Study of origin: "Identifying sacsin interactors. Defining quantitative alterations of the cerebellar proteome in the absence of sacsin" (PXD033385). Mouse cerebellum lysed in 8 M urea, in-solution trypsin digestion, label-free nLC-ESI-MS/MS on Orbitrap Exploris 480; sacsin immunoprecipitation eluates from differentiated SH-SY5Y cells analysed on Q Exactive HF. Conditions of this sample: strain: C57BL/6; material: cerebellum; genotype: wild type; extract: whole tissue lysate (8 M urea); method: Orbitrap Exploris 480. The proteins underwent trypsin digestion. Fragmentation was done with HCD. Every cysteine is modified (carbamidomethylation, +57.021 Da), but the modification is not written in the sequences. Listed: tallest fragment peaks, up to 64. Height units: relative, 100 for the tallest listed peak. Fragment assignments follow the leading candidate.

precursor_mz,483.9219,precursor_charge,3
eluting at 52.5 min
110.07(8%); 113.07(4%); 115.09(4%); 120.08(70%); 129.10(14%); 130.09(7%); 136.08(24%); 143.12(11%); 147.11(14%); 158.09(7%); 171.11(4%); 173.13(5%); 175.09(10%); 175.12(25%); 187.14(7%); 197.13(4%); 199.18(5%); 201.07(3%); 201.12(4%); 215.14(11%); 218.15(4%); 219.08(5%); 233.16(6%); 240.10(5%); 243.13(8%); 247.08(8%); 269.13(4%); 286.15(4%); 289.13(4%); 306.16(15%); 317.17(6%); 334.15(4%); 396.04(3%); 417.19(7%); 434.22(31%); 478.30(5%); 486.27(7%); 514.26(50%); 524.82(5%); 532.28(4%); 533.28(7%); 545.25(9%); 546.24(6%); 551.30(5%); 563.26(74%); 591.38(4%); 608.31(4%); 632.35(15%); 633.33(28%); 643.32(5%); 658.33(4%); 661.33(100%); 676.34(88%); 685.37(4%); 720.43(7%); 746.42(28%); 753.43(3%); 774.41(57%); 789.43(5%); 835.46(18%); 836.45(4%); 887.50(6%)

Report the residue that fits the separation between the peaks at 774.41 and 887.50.
The interval measures 113.09 and matches leucine or isoleucine (L/I), residue mass 113.08.

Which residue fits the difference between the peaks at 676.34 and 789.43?
Here the gap is 113.09, a match for leucine or isoleucine (L/I) with its residue mass of 113.08.

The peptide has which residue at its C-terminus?
Residue: arginine (R).

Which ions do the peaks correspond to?
175.12 is y1, 306.16 is y2, 434.22 is y3, 563.26 is y4, 676.34 is y5, 789.43 is y6, 286.15 is b2, 514.26 is b4, 661.33 is b5, 774.41 is b6, 887.50 is b7, 158.09 is y1-NH3, 289.13 is y2-NH3, 417.19 is y3-NH3, 545.25 is y4-H2O, 658.33 is y5-H2O, 269.13 is b2-NH3, 643.32 is b5-H2O, 486.27 is a4, 633.33 is a5, 746.42 is a6, 215.14 is LE-CO internal, 243.13 is LE internal, 532.28 is RVEF internal, 120.08 is immonium F

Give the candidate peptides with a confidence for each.
ERVEFILEQMR [secure]